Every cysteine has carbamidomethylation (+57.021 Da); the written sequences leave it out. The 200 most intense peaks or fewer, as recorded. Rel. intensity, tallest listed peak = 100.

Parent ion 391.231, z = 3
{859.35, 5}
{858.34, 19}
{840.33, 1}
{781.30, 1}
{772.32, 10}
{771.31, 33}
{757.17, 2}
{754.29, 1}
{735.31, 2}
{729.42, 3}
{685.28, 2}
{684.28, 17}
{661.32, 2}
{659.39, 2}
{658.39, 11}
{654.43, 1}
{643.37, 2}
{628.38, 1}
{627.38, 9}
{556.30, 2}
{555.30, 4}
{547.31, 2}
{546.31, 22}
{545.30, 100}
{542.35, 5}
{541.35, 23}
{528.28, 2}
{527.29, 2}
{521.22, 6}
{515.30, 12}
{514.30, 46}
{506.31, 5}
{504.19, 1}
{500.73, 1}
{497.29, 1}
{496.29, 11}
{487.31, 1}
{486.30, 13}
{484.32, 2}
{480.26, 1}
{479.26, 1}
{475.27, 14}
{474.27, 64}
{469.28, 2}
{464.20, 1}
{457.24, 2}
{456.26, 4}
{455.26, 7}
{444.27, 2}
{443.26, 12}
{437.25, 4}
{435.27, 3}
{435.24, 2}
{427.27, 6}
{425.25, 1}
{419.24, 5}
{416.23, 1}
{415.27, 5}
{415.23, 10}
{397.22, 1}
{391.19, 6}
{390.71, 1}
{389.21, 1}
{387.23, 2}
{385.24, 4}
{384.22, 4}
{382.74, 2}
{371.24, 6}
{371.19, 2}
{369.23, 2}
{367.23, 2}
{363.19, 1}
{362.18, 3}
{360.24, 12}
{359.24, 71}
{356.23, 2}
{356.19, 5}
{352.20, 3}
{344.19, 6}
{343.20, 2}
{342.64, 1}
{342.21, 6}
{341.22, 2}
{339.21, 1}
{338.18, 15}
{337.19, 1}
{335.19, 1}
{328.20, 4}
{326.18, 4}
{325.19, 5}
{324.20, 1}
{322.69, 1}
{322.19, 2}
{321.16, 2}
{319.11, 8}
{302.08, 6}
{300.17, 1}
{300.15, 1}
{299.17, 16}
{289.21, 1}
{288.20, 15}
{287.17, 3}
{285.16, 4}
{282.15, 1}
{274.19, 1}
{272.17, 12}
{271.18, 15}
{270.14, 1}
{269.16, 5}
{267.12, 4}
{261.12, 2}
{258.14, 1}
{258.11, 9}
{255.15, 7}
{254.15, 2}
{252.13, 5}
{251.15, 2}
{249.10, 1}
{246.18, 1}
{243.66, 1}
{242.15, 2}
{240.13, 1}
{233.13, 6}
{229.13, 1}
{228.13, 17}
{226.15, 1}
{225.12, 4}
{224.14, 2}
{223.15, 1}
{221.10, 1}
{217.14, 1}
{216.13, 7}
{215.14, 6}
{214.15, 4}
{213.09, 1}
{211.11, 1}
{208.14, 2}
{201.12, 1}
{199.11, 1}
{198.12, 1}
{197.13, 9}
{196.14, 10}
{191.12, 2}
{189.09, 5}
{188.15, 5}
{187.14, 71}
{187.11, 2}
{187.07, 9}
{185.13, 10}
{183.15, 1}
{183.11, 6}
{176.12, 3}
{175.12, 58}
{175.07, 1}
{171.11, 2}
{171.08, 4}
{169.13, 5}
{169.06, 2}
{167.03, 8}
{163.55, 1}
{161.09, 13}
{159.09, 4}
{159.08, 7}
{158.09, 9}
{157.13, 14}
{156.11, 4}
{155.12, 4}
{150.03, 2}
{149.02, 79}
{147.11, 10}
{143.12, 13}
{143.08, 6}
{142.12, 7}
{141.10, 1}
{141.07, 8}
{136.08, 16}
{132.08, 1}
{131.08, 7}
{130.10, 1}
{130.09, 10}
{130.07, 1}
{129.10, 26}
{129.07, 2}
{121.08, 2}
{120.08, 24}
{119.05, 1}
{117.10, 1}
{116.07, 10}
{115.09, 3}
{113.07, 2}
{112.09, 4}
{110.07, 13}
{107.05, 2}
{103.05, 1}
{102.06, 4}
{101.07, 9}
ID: SKGAVAIADAIR
Reliability: 99%
Could also be: -
Chemical formula: C50H90N16O16 | Bond coverage: 9 of 11 | Organism: Homo sapiens | Precursor neutral mass: 1170.671 Da | Order not fixed by the main ion series: S1-K2, G3-A4
Peak assignments: [(175.12, "y1"), (288.20, "y2"), (359.24, "y3"), (474.27, "y4"), (545.30, "y5"), (658.39, "y6"), (729.42, "y7"), (216.13, "b2"), (344.19, "b4"), (443.26, "b5"), (514.30, "b6"), (627.38, "b7"), (158.09, "y1-NH3"), (271.18, "y2-NH3"), (342.21, "y3-NH3"), (456.26, "y4-H2O"), (457.24, "y4-NH3"), (527.29, "y5-H2O"), (528.28, "y5-NH3"), (198.12, "b2-H2O"), (199.11, "b2-NH3"), (255.15, "b3-H2O"), (326.18, "b4-H2O"), (425.25, "b5-H2O"), (496.29, "b6-H2O"), (415.27, "a5"), (486.30, "a6"), (228.13, "int. GAV"), (242.15, "int. AVA"), (258.11, "int. ADA"), (299.17, "int. GAVA"), (300.15, "int. IAD"), (356.23, "int. KGAV"), (371.19, "int. AIAD"), (112.09, "immonium R-NH3"), (176.12, "y1 M+1"), (217.14, "b2 M+1"), (289.21, "y2 M+1"), (300.17, "int. GAVA M+1"), (360.24, "y3 M+1"), (444.27, "b5 M+1"), (475.27, "y4 M+1"), (487.31, "a6 M+1"), (497.29, "b6-H2O M+1"), (515.30, "b6 M+1"), (546.31, "y5 M+1"), (547.31, "y5 M+2"), (628.38, "b7 M+1"), (659.39, "y6 M+1")]

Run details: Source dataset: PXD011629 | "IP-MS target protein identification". Protease for the digest: trypsin. MS2 fragmentation method: HCD.